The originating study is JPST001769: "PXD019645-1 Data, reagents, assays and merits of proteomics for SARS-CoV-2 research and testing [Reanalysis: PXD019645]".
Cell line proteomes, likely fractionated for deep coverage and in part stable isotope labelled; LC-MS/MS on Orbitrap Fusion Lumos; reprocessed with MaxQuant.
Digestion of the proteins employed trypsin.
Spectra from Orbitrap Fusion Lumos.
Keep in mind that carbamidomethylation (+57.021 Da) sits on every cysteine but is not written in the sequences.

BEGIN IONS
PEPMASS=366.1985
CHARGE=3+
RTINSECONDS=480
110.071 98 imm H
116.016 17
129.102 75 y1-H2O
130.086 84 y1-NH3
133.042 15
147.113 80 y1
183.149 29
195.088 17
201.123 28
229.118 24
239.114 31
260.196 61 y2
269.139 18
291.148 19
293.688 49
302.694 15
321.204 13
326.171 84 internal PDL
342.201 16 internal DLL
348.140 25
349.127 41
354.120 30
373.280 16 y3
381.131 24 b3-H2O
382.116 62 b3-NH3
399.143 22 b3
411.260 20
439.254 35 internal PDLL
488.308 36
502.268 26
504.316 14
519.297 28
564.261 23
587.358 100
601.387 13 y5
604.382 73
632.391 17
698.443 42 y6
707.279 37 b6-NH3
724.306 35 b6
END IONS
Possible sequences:
#1 M[Oxidation]NHPDLLIK (secure, 98%)
Calculated monoisotopic mass: 1095.5747 Da; Precursor error: -0.9 ppm; Cleavages seen: 5 of 8; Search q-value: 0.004; Measured neutral mass: 1095.574 Da